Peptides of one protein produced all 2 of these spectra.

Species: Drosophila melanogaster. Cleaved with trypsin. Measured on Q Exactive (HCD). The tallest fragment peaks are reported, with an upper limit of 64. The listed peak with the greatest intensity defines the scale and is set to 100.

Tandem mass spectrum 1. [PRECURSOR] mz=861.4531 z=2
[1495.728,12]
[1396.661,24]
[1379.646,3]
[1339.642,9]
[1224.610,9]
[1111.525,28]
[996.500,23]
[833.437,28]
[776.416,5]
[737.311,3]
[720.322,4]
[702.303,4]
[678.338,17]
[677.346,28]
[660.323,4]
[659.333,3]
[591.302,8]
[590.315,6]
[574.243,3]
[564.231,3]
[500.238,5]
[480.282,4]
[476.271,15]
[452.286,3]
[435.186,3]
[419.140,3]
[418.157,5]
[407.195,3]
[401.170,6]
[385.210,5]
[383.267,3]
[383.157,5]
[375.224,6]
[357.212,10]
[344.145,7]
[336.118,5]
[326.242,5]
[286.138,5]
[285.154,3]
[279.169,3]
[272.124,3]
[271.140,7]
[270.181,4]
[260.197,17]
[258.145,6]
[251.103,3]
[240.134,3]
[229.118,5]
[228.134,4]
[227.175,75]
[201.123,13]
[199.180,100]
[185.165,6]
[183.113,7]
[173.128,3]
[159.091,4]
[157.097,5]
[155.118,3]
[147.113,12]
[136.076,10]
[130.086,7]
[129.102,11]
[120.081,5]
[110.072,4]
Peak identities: y1 +K = 147.11; y2 +I = 260.20; y3 +D = 375.22; y4 +T = 476.27; y5 +N = 590.32; y6 +S = 677.35; y7 +V = 776.42; y8 +G = 833.44; y9 +Y = 996.50; y10 +D = 1111.53; y11 +L = 1224.61; y12 +N[+0.9840] = 1339.64; y13 +G = 1396.66; y14 +V = 1495.73; b2 +LI = 227.18; b3 +V = 326.24; b4 +G = 383.27; y1-H2O = 129.10; y1-NH3 = 130.09; y3-H2O = 357.21; y6-H2O = 659.33; y6-NH3 = 660.32; b5-H2O = 480.28; a2 = 199.18; int(VG) = 157.10; int(N[+0.9840]L-CO) = 201.12; int(N[+0.9840]L) = 229.12; int(IVG) = 270.18; int(VGN[+0.9840]) = 272.12; int(GN[+0.9840]L) = 286.14; int(DYG) = 336.12; int(N[+0.9840]LD) = 344.15; int(IVGN[+0.9840]) = 385.21; int(YGVS) = 407.20; int(SNTD) = 418.16; int(DYGV) = 435.19; Imm-Y = 136.08
Candidate: LIVGN[+0.9840]LDYGVSNTDIK, probability 99%

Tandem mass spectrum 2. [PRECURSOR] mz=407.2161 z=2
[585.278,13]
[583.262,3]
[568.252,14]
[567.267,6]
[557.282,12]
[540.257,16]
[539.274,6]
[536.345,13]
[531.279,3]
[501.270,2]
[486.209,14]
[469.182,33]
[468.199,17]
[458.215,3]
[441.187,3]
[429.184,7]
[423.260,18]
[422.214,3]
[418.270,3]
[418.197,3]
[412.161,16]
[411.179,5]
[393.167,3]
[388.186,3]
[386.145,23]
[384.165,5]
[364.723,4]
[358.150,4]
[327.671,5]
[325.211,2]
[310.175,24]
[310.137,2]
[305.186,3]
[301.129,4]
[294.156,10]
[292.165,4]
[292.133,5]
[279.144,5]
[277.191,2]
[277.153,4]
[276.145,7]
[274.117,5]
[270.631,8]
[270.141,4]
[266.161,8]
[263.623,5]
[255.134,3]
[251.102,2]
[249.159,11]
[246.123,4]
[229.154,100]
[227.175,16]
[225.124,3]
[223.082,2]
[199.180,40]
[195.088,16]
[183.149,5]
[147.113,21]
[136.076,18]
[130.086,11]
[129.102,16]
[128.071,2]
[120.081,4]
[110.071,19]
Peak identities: y2 +PL = 229.15; b2 +QY = 292.13; b3 +H = 429.18; b4 +G = 486.21; b5 +V = 585.28; b2-H2O = 274.12; b3-H2O = 411.18; b3-NH3 = 412.16; b4-H2O = 468.20; b4-NH3 = 469.18; b5-H2O = 567.27; b5-NH3 = 568.25; a4 = 458.22; a5 = 557.28; int(HG) = 195.09; int(HGV) = 294.16; int(YH) = 301.13; int(YHG) = 358.15; Imm-H = 110.07; Imm-Y = 136.08
Candidate: QYHGVPL, probability 85%

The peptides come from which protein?
LD24793p (Ref1, Q9V3E7).

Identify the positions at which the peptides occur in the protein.
LIVGNLDYGVSNTDIK (111-126), QYHGVPL (168-174).

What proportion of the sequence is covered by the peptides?
Sequence coverage is 9% (23 of 266 residues).